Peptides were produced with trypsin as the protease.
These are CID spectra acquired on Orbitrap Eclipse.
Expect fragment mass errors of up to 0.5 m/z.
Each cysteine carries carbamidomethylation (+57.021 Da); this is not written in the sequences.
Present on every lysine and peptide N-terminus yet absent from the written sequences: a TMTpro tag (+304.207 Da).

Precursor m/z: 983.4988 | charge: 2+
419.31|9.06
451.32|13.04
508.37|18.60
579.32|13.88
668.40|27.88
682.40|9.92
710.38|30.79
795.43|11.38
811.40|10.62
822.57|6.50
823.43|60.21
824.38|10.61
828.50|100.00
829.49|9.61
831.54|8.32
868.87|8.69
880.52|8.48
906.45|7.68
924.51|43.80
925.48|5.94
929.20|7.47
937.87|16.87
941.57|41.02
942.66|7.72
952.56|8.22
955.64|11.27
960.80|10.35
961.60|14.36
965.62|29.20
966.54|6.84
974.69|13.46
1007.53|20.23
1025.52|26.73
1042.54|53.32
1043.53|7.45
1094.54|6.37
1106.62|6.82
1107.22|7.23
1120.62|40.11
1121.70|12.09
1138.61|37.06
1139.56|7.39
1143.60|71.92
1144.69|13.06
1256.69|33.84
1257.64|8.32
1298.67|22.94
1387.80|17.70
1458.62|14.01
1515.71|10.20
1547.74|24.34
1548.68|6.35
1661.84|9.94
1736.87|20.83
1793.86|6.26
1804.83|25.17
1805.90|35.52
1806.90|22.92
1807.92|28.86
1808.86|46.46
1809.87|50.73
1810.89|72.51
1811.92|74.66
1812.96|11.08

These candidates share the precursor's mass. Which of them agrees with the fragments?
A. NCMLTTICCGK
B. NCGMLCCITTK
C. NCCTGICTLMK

Option: A; peptide: NCMLTTICCGK.

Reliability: 0.99
Fragment matches: 451.32 = y1 | 508.37 = y2 | 668.40 = y3 | 828.50 = y4 | 941.57 = y5 | 1042.54 = y6 | 1143.60 = y7 | 1256.69 = y8 | 1387.80 = y9 | 1547.74 = y10 | 419.31 = b1 | 579.32 = b2 | 710.38 = b3 | 823.43 = b4 | 924.51 = b5 | 1025.52 = b6 | 1138.61 = b7 | 1298.67 = b8 | 1458.62 = b9 | 1515.71 = b10 | 811.40 = y4-NH3 | 906.45 = b5-H2O | 1007.53 = b6-H2O | 1120.62 = b7-H2O | 682.40 = a3 | 795.43 = a4 | 974.69 = prec-H2O²⁺ | 824.38 = b4 iso1 | 829.49 = y4 iso1 | 925.48 = b5 iso1 | 942.66 = y5 iso1 | 1043.53 = y6 iso1 | 1121.70 = b7-H2O iso1 | 1139.56 = b7 iso1 | 1144.69 = y7 iso1 | 1257.64 = y8 iso1 | 1548.68 = y10 iso1